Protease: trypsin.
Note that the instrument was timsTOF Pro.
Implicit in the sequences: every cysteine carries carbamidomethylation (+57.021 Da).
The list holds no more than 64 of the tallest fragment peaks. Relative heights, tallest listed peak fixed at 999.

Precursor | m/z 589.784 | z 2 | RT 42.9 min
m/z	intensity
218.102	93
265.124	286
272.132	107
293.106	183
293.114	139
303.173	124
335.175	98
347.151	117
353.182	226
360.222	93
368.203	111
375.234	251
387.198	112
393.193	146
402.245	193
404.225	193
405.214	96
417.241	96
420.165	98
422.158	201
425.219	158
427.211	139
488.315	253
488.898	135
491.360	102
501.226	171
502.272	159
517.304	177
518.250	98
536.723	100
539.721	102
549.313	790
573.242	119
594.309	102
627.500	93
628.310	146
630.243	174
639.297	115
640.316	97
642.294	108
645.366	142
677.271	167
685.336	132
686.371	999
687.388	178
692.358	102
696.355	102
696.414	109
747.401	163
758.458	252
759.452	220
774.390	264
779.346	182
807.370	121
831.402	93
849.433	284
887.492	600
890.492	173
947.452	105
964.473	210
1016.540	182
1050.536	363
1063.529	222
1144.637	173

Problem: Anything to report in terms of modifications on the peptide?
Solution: The answer is no.

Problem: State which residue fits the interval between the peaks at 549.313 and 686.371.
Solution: Gap 137.058: histidine (H), residue mass 137.059.

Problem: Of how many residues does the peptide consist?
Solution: It has 9 residues.

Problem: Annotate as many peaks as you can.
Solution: 402.25: y3, 549.31: y4, 686.37: y5, 849.43: y6, 425.22: y6 2+, 1063.53: y8, 630.24: b5, 335.18: y5-NH3 2+

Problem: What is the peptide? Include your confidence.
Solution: DVDYHFNIR, 0.99
Probable co-eluting peptide: YEELQITAGR (2+, m/z 590.30): 293.11: b2, 404.23: y4, 422.16: b3, 517.30: y5, 645.37: y6, 887.49: y8, 1016.54: y9